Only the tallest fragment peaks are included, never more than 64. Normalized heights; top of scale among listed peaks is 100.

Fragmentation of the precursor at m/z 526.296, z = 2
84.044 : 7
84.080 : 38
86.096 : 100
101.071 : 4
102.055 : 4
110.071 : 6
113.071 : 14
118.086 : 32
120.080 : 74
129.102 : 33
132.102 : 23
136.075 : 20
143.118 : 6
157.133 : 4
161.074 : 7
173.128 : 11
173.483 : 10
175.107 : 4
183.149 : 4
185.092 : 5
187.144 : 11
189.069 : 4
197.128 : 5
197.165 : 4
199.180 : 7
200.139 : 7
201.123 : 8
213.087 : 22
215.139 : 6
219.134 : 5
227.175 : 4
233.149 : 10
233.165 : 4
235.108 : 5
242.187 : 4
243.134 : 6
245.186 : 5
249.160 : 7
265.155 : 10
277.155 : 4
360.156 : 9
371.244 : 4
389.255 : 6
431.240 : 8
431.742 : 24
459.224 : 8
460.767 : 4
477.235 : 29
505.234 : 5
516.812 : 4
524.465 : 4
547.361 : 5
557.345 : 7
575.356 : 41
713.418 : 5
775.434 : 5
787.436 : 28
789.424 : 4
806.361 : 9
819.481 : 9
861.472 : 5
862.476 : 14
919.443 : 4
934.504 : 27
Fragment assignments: 84.080 [immonium K-17] | 86.096 [immonium L/I] | 118.086 [y1] | 120.080 [immonium F] | 185.092 [int(PD-28)] | 197.128 [int(VP)] | 213.087 [int(PD)] | 235.108 [int(FS)] | 242.187 [b2] | 265.155 [y2] | 360.156 [int(PDF)] | 371.244 [b3-18] | 389.255 [b3] | 459.224 [y4-18] | 477.235 [y4] | 547.361 [a5] | 557.345 [b5-18] | 575.356 [b5] | 787.436 [b7] | 934.504 [b8]
Peptide call: KLFSVPDFV (0.99)
Calculated mass: 1050.5750 Da
Explained intensity: 57%
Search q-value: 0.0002
From protein: Major vault protein (MVP, Q14764)
Species: Homo sapiens
Precursor neutral mass: 1050.577 Da
Order taken from the database: K1-L2, S4-V5, P6-D7

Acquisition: Sample: Homo sapiens. Recorded for this sample: run type: fraction series; strain: SK-N-MC expressing HLA-A*02:01; material: cells; health: Ewing sarcoma; treatment: interferon gamma; dose: 100 IU/mL; time: 24 h; extract: HLA class I peptides (bb7.2 immunoprecipitation); fraction: 4. The peptides were analyzed without enzymatic digestion. Run on Orbitrap Fusion, fragmented with HCD.